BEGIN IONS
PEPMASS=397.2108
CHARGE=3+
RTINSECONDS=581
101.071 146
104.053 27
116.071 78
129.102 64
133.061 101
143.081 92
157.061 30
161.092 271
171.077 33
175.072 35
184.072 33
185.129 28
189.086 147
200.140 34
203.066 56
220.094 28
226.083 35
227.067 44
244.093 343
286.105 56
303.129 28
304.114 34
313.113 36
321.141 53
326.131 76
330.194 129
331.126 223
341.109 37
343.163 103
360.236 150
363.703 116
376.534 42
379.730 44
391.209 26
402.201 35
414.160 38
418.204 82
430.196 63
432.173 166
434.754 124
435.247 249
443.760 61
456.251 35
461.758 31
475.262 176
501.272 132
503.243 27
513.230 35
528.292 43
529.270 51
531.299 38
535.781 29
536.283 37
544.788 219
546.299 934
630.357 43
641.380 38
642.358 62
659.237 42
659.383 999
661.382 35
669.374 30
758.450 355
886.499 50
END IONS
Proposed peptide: TSDQVLADRGK
Conf.: confident
PTMs: none
Elemental formula: C48H84N16O19
Precursor mass error: +0.6 ppm
Bond coverage: 8 of 10
Taxon: Akkermansia muciniphila
Fragment assignments: 101.071 [immonium Q]; 129.102 [y1-18]; 161.092 [a2]; 171.077 [b2-18]; 175.072 [SD-28 internal]; 185.129 [LA internal]; 189.086 [b2]; 203.066 [SD internal]; 244.093 [DQ internal]; 286.105 [b3-18]; 304.114 [b3]; 313.113 [SDQ-18 internal]; 330.194 [y6^2+]; 331.126 [SDQ internal]; 343.163 [DQV internal]; 360.236 [y3]; 379.730 [y7^2+]; 391.209 [precursor-18^3+]; 414.160 [b4-18]; 430.196 [SDQV internal]; 432.173 [b4]; 434.754 [y8-18^2+]; 435.247 [y8-17^2+]; 443.760 [y8^2+]; 475.262 [y4]; 501.272 [y9^2+]; 513.230 [b5-18]; 528.292 [y5-18]; 529.270 [y5-17]; 535.781 [y10-18^2+]; 536.283 [y10-18^2+ M+1]; 544.788 [y10^2+]; 546.299 [y5]; 641.380 [y6-18]; 642.358 [y6-17]; 659.383 [y6]; 758.450 [y7]; 886.499 [y8]

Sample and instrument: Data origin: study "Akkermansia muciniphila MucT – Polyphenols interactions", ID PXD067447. The sample under study is from Akkermansia muciniphila ATCC BAA-835. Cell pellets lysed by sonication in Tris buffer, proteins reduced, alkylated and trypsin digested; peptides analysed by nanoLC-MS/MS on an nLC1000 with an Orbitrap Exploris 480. Sample details: strain: MucT (ATCC BAA-835); material: cells; medium: basal medium; treatment: vehicle control; time: 21 h. The sample was digested using trypsin. Spectra from Orbitrap Exploris 480, fragmentation method HCD.